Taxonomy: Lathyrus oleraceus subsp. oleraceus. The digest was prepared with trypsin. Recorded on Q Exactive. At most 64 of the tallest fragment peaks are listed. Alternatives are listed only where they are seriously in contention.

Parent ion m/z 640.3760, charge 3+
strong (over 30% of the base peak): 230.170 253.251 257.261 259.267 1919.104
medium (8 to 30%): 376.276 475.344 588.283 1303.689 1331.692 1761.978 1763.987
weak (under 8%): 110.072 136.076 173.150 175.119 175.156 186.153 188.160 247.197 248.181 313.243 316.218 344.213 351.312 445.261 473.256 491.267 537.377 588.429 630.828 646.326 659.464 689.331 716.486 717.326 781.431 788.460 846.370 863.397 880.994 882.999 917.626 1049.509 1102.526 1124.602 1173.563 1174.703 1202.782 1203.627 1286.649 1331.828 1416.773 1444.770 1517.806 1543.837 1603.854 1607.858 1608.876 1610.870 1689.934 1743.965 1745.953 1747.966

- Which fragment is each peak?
  376.276 (y1 +K[TMT6plex]), 475.344 (y2 +V), 588.429 (y3 +I), 659.464 (y4 +A), 716.486 (y5 +G), 537.377 (y6(2+) +K[TMT6plex]), 1202.782 (y7 +E), 1331.828 (y8 +E), 788.460 (y10(2+) +ED), 344.213 (b1 +[TMT6plex]-N), 473.256 (b2 +E), 588.283 (b3 +D), 717.326 (b4 +E), 846.370 (b5 +E), 1203.627 (b6 +K[TMT6plex]), 630.828 (b7(2+) +G), 1331.692 (b8 +A), 1444.770 (b9 +I), 1543.837 (b10 +V), 316.218 (a1), 445.261 (a2), 689.331 (a4), 1303.689 (a8), 1416.773 (a9), 1919.104 (prec), 230.170 (whole tag)

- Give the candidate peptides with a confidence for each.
  [TMT6plex]-NEDEEK[TMT6plex]GAIVK[TMT6plex] (secure)

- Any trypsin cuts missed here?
  1: after K6.